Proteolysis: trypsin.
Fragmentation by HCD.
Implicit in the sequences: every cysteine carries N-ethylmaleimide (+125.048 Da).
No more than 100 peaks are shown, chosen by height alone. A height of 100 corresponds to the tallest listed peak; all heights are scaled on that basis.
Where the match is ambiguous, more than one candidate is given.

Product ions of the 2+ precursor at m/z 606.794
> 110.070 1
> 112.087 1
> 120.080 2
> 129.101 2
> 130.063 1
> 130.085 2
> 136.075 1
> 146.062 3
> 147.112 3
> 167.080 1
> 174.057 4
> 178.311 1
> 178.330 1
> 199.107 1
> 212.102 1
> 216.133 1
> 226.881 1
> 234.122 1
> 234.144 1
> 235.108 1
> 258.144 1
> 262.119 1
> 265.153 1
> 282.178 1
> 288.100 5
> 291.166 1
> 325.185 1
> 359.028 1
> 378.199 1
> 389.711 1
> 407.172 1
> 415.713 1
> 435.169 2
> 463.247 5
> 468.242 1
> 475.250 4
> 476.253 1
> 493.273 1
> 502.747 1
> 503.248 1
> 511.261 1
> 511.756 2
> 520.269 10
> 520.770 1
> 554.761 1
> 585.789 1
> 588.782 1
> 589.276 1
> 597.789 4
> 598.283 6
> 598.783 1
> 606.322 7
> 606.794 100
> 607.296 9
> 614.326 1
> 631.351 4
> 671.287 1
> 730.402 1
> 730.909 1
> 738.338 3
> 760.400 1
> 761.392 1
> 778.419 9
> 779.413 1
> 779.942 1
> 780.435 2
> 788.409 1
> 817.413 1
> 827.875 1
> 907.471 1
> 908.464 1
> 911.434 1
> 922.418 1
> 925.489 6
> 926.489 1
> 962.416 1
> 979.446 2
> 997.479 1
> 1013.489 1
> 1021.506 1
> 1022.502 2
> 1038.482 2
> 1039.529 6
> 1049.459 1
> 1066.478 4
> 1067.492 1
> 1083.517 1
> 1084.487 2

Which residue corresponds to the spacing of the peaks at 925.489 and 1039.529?
The interval measures 114.040 and matches asparagine (N), residue mass 114.043.

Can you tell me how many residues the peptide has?
10 residues in total.

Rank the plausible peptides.
(+42.01)-MNFFRPSGSK (99%)

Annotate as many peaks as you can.
mz,ion
147.11,y1
234.14,y2
291.17,y3
378.20,y4
475.25,y5
631.35,y6
778.42,y7
389.71,y7 2+
925.49,y8
463.25,y8 2+
1039.53,y9
520.27,y9 2+
174.06,b1
288.10,b2
435.17,b3
738.34,b5
922.42,b7
979.45,b8
1066.48,b9
129.10,y1-H2O
130.09,y1-NH3
216.13,y2-H2O
614.33,y6-NH3
760.40,y7-H2O
761.39,y7-NH3
907.47,y8-H2O
908.46,y8-NH3
1021.51,y9-H2O
1022.50,y9-NH3
511.26,y9-H2O 2+
511.76,y9-NH3 2+
962.42,b8-NH3
1049.46,b9-NH3
146.06,a1
407.17,a3
1038.48,a9
597.79,parent-H2O 2+
598.28,parent-NH3 2+
606.79,parent 2+
234.12,int NF-CO
262.12,int NF
112.09,immonium R-NH3
120.08,immonium F
476.25,y5 isotope
520.77,y9 2+ isotope
598.78,parent-NH3 2+ isotope
607.30,parent 2+ isotope
926.49,y8 isotope

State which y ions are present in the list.
y1, y2, y3, y4, y5, y6, y7, y8 and y9.

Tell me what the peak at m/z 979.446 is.
The m/z 979.446 peak is b8, meaning the first 8 residues (MNFFRPSG), charge 1+.